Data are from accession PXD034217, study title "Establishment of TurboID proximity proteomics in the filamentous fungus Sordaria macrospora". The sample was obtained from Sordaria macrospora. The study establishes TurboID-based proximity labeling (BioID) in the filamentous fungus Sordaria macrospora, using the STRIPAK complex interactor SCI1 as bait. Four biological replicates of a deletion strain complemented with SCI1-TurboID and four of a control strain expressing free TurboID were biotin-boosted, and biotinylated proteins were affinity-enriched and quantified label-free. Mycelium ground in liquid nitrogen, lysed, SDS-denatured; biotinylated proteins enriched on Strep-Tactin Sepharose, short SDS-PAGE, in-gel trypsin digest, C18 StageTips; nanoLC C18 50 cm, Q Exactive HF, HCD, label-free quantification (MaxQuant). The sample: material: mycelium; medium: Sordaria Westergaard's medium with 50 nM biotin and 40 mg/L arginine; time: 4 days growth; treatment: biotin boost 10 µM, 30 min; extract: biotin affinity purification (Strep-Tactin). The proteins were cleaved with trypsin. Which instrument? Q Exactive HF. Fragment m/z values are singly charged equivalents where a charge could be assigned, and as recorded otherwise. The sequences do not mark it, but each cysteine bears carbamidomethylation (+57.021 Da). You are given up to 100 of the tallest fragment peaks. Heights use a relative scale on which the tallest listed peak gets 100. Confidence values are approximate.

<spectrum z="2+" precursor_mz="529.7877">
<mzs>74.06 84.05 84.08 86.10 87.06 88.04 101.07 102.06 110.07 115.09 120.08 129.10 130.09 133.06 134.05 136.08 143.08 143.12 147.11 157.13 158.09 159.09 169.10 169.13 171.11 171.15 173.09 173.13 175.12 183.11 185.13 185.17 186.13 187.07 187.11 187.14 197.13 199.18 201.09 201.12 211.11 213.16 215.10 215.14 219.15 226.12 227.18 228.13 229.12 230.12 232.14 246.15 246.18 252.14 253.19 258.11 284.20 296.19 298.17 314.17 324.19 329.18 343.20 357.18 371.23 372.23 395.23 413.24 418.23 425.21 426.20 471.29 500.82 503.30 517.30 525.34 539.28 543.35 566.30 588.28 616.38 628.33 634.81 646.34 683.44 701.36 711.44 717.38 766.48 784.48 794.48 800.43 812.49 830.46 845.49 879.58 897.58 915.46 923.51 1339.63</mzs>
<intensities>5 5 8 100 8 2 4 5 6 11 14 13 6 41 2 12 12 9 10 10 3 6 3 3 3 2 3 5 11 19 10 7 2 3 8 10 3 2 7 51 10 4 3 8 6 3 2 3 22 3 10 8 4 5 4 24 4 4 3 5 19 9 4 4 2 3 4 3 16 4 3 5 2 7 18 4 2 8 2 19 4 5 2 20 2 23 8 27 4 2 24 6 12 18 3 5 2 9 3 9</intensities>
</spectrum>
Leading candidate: EVLAEVGS(fo)VK
Probability: 0.90
Monoisotopic mass: 1057.5655 Da; Mass error: -4.4 ppm; Matched intensity: 42%; Protein: Small ribosomal subunit protein uS7 domain-containing protein (SMACR_08178, A0A8S8ZMV6); Location: 20-29; Protein's organism: Sordaria macrospora; Order not fixed by the main ion series: E1-V2, G7-S8
Peak identities: imm. L/I (86.10), a2 (201.12), y7 (717.38), b2 (229.12), y6 (646.34), b3-H2O (324.19), y8 (830.46), y5 (517.30), y4 (418.23), y1-H2O (129.10), y1 (147.11), b2-H2O (211.11), imm. K-NH3 (84.08), y1-NH3 (130.09), a1 (102.06), internal LAE (314.17), imm. E-H2O (84.05), y6-H2O (628.33), y2 (246.18), b4-H2O (395.23), internal AEVG (357.18), y3-H2O (343.20), internal VLA (284.20), b4 (413.24)